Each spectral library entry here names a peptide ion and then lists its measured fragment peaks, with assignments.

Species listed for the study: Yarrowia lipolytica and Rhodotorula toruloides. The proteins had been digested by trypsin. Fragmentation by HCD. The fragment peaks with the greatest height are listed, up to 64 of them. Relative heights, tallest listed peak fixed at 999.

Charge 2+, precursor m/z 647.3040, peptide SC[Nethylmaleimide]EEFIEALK
110.071	14	?
111.450	10	?
120.081	31	Imm-F
129.102	27	y_1-H2O
130.086	45	y_1-NH3
131.072	12	?
131.081	142	?
136.075	32	?
147.101	11	?
147.112	91	y_1
155.430	12	?
157.060	37	?
178.323	115	?
201.068	33	?
243.079	32	?
243.135	24	internal IE
259.093	34	internal EE
260.196	52	y_2
281.059	144	?
286.103	78	?
288.073	14	?
288.101	543	a_2
316.096	411	b_2
328.108	15	?
330.114	26	internal C[Nethylmaleimide]E-CO
331.234	104	y_3
358.107	42	internal C[Nethylmaleimide]E
406.159	27	internal EEF
442.265	26	y_4-H2O
445.138	108	b_3
460.276	174	y_4
461.241	25	internal FIEA
487.146	40	internal C[Nethylmaleimide]EE
501.233	24	?
518.290	16	?
537.048	20	?
546.188	21	a_4
556.174	20	b_4-H2O
573.360	168	y_5
574.182	86	b_4
594.783	55	y_9-H2O^2
603.788	152	y_9^2
616.237	18	?
629.313	152	?
638.300	65	parent-H2O^2
693.260	23	?
719.320	30	?
720.428	401	y_6
721.252	23	b_5
831.456	38	y_7-H2O
832.424	21	?
834.338	18	b_6
849.470	453	y_7
960.501	117	y_8-H2O
963.380	17	b_7
978.511	999	y_8
1206.568	40	y_9
Confidence: 0.99

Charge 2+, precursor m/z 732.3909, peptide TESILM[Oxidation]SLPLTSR
110.070	111	?
120.080	175	?
136.074	155	?
175.118	168	y_1
178.324	227	?
185.127	119	?
201.068	363	?
201.122	112	?
203.101	140	a_2
231.096	349	b_2
249.158	98	?
300.135	305	?
301.143	103	?
318.128	219	b_3
328.132	106	?
343.135	100	?
360.159	127	?
364.132	179	?
371.136	195	?
413.202	242	b_4-H2O
431.214	99	b_4
474.268	126	?
517.289	93	y_9^2
573.334	745	y_5
582.304	131	?
675.331	136	?
686.418	163	y_6
700.391	103	parent-CH4SO^2
702.368	133	?
723.376	179	parent-H2O^2
734.408	126	?
757.403	321	?
773.448	658	y_7
806.393	146	?
809.896	108	?
810.388	138	?
820.431	224	?
821.434	263	?
849.448	266	?
856.482	236	y_8-CH4SO
858.447	534	?
877.430	204	?
883.918	253	?
884.423	338	?
919.492	233	?
920.490	999	y_8
929.484	526	?
933.456	172	?
933.956	314	?
962.526	124	?
969.565	215	y_9-CH4SO
983.027	90	?
990.509	149	?
1018.563	191	?
1019.565	298	?
1033.567	748	y_9
1090.597	210	?
1092.550	360	?
1103.606	198	?
1105.587	99	?
1146.634	100	?
1205.617	133	?
1233.690	222	y_11
1278.684	103	?
Confidence: 0.99

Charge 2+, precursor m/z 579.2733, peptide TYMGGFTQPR
120.080	22	Imm-F
136.076	74	Imm-Y
143.439	22	?
144.931	20	?
169.133	160	?
175.119	31	y_1
178.311	60	?
178.329	41	?
183.149	79	?
197.129	60	?
237.123	999	a_2
237.437	26	?
255.146	36	y_2-NH3
265.118	351	b_2
272.172	87	y_2
314.166	56	?
322.671	32	?
323.173	34	?
333.688	47	?
342.201	360	?
362.193	133	?
362.695	199	?
371.197	87	?
371.700	90	?
428.240	32	?
440.262	202	?
440.762	270	?
447.220	45	y_8^2
472.251	138	?
476.270	40	?
476.770	45	?
501.279	87	y_4
527.294	58	?
543.285	58	?
564.323	50	?
570.277	33	?
572.993	61	?
573.327	81	?
600.314	49	?
626.325	230	?
631.876	97	?
644.336	480	?
648.343	55	y_5
666.371	110	?
683.394	487	?
689.373	33	?
705.370	136	y_6
723.414	46	?
762.389	718	y_7
782.461	67	?
789.443	56	?
826.482	155	?
827.480	157	?
838.478	49	?
854.472	312	?
855.474	480	?
863.496	51	?
879.512	266	?
880.519	373	?
893.428	971	y_8
1023.604	47	?
1024.598	51	?
1050.585	59	?
1051.594	76	?
Confidence: 0.99

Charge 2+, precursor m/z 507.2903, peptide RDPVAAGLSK
110.071	386	?
120.080	438	?
129.101	557	y_1-H2O
130.085	469	y_1-NH3
147.112	897	y_1
169.097	128	?
175.118	281	?
178.317	178	?
204.134	138	?
209.103	143	?
216.133	310	y_2-H2O
234.144	939	y_2
272.135	575	b_2
294.144	114	?
305.181	171	?
305.668	153	b_6^2
334.178	186	b_7^2
359.152	274	?
361.188	177	?
401.697	198	?
402.196	286	?
404.247	150	y_4
415.693	242	?
428.856	139	?
433.220	270	?
446.880	143	?
447.221	260	?
450.214	270	?
466.963	153	?
468.258	185	b_4
475.283	127	y_5
488.922	118	?
489.236	155	?
490.239	172	?
497.755	126	?
498.282	382	parent-H2O^2
539.296	185	b_5
558.258	229	?
575.281	121	?
576.279	156	?
584.355	112	?
610.332	246	b_6
618.342	119	?
620.247	133	?
621.238	114	?
625.340	351	?
650.316	372	b_7-NH3
667.350	860	b_7
688.363	226	?
717.297	122	?
730.407	128	?
742.446	600	y_8
747.326	206	?
752.441	549	a_8
780.436	999	b_8
831.390	159	?
839.477	188	a_9
845.422	156	?
857.477	175	y_9
865.436	175	?
866.407	258	?
867.460	531	b_9
885.477	115	?
916.462	117	?
Confidence: 0.99

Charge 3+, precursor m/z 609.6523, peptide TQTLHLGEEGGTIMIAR
110.071	88	Imm-H
119.081	234	?
175.118	130	y_1
178.328	87	?
187.143	410	internal TL-CO
195.076	161	?
212.102	69	b_2-H2O
215.138	231	internal TL
217.136	64	?
230.113	361	b_2
240.097	84	?
246.155	120	y_2
251.150	102	internal LH
258.107	85	?
302.185	88	y_5^2
344.183	67	?
352.198	200	internal TLH
359.240	339	y_3
373.731	82	?
377.191	122	?
400.727	72	y_8-H2O^2
476.258	57	?
490.281	999	y_4
550.328	69	?
581.298	95	b_5
585.968	74	?
589.796	60	?
591.262	57	?
597.647	109	?
603.365	448	y_5
603.650	178	parent-H2O^3
603.793	128	b_12-H2O^2
612.797	84	b_12^2
651.346	87	?
683.353	105	y_13-H2O^2
692.357	321	y_13^2
694.386	78	b_6
704.412	173	y_6
746.457	708	?
761.435	179	y_7
765.398	104	?
780.387	95	?
781.400	60	?
790.417	279	y_15-H2O^2
799.422	717	y_15^2
800.445	105	y_8-H2O
818.455	475	y_8
854.941	92	y_16-NH3^2
863.452	73	y_16^2
874.514	199	?
876.458	63	?
880.453	133	b_8
929.489	68	y_9-H2O
947.501	169	y_9
1003.558	329	?
1009.497	111	b_9
1066.515	73	b_10
1076.553	63	?
1115.548	119	y_11-H2O
1123.530	113	b_11
1133.561	299	y_11
1206.575	203	b_12-H2O
1224.586	126	b_12
1246.643	206	y_12
Confidence: 0.99

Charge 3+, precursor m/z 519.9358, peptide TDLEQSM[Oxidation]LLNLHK
110.071	78	Imm-H
110.482	63	?
120.080	135	?
129.065	98	?
129.102	99	y_1-H2O
130.065	84	?
136.075	123	?
136.394	74	?
147.112	219	y_1
148.204	119	?
148.224	559	?
171.075	262	?
178.320	282	?
189.086	180	a_2
201.122	111	?
210.622	90	?
215.139	113	?
217.081	388	b_2
231.112	177	?
278.916	99	?
284.171	163	y_2
288.201	270	?
359.238	372	?
373.149	421	?
430.276	999	?
444.189	155	?
446.196	113	?
486.269	114	y_8^2
489.398	108	?
502.197	114	?
509.787	194	?
510.742	117	?
511.298	136	y_4
527.255	111	?
541.294	208	y_9-H2O^2
541.785	228	y_9-NH3^2
550.301	247	y_9^2
562.231	298	?
563.233	512	?
573.815	155	?
593.342	314	?
594.341	440	?
605.816	280	y_10-H2O^2
611.456	112	?
614.825	142	y_10^2
624.387	133	y_5
626.946	109	?
665.384	138	?
671.363	451	y_11^2
728.877	239	y_12^2
737.457	198	y_6
761.387	127	?
762.396	278	?
907.529	132	y_8-CH4SO
971.537	145	y_8
1379.376	112	?
Confidence: 0.99